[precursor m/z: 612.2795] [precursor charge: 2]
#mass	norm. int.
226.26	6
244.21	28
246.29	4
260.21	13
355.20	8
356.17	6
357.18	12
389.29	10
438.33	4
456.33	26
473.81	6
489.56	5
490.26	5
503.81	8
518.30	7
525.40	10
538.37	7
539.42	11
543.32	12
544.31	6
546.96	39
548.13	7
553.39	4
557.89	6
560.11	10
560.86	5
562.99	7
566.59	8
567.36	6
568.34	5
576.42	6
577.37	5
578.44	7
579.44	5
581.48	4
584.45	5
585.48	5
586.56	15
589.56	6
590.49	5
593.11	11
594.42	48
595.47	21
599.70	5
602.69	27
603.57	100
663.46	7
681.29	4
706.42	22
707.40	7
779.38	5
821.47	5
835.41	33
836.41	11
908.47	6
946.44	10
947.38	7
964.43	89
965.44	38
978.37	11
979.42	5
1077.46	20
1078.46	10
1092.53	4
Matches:
1) MKEEYC(cam)HVK: 99%
Mass error: -2.5 ppm
Share of listed intensity explained: 54%
Residues whose order the peaks leave open: C6-H7
Fragment assignments:
m/z 246.29: y_2
m/z 260.21: b_2
m/z 389.29: b_3
m/z 518.30: b_4
m/z 539.42: b_8(2+)
m/z 543.32: y_4
m/z 546.96: y_8(2+)
m/z 603.57: p-H2O(2+)
m/z 663.46: b_5-H2O
m/z 681.29: b_5
m/z 706.42: y_5
m/z 707.40: y_5 isotope
m/z 835.41: y_6
m/z 836.41: y_6 isotope
m/z 946.44: y_7-H2O
m/z 964.43: y_7
m/z 965.44: y_7 isotope
m/z 978.37: b_7
m/z 979.42: b_7 isotope
m/z 1077.46: b_8
m/z 1078.46: b_8 isotope
m/z 1092.53: y_8

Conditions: The sample analysed here came from Magallana gigas. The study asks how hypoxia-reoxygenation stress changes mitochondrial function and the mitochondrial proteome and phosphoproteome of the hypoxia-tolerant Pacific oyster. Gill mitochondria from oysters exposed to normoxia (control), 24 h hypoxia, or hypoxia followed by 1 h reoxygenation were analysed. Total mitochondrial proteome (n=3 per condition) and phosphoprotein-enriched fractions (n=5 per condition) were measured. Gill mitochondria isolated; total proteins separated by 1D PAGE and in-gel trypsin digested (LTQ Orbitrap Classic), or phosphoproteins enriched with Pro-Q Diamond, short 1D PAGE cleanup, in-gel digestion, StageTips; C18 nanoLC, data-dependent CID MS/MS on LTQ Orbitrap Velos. Digest: trypsin. Expect fragment mass errors of up to 0.5 m/z.